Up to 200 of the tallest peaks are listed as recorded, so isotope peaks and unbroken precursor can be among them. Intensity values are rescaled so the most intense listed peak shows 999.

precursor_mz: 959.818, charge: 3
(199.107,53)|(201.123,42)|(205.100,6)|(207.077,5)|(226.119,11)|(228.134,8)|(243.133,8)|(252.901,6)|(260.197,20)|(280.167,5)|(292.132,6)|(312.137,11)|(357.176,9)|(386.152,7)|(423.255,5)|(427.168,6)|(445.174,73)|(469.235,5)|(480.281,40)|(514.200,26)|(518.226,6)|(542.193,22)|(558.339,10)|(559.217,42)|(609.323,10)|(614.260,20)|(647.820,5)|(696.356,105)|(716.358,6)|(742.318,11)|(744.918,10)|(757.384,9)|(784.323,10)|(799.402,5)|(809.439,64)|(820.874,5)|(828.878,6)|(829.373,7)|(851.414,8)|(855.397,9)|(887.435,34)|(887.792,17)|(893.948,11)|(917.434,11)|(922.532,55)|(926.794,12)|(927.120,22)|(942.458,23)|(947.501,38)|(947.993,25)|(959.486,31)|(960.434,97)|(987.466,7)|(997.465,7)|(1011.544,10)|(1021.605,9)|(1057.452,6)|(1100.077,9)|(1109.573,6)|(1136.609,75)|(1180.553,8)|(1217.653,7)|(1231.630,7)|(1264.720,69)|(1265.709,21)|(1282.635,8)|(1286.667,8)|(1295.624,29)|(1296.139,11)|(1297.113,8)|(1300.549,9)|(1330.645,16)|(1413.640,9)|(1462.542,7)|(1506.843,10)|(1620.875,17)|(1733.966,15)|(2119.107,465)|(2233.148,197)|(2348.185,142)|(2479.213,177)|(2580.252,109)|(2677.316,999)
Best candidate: VTPTMDNPQC[Carbamidomethyl]LDQIKDVLISEGYLK
Confidence in the match: 0.99
Next best: none in contention
Elemental formula: C125H205N31O42S2
Theoretical neutral mass: 2876.4300 Da
Intensity explained: 81%
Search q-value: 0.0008
Source protein: Acyl-CoA synthetase short-chain family member 3, mitochondrial (NEMVEDRAFT_v1g158601, A7RH51)
Position in protein: 660-684
Taxon: Nematostella vectensis
Observed mass: 2876.432 Da
Assignments: 199.11 = int TP; 201.12 = b2; 226.12 = int PQ; 260.20 = y2; 280.17 = b3-H2O; 357.18 = int LDQ; 423.26 = y3; 445.17 = int PTMD; 480.28 = y4; 559.22 = int PTMDN; 609.32 = y5; 614.26 = int PQC[Carbamidomethyl]LD; 696.36 = y6; 742.32 = int PQC[Carbamidomethyl]LDQ; 744.92 = y13-NH3^2; 809.44 = y7; 922.53 = y8; 926.79 = y24^3; 947.50 = y16^2; 1136.61 = y10; 1264.72 = y11; 1330.65 = y23-NH3^2; 1620.88 = y14; 1733.97 = y15; 2119.11 = y18; 2233.15 = y19; 2348.19 = y20; 2479.21 = y21; 2580.25 = y22; 2677.32 = y23

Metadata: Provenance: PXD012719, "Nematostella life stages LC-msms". The specimen is from Nematostella vectensis. Peptides were generated by digestion with trypsin. MS instrument: Q Exactive. Where isotope peaks gave a fragment's charge, it was converted to its singly charged m/z.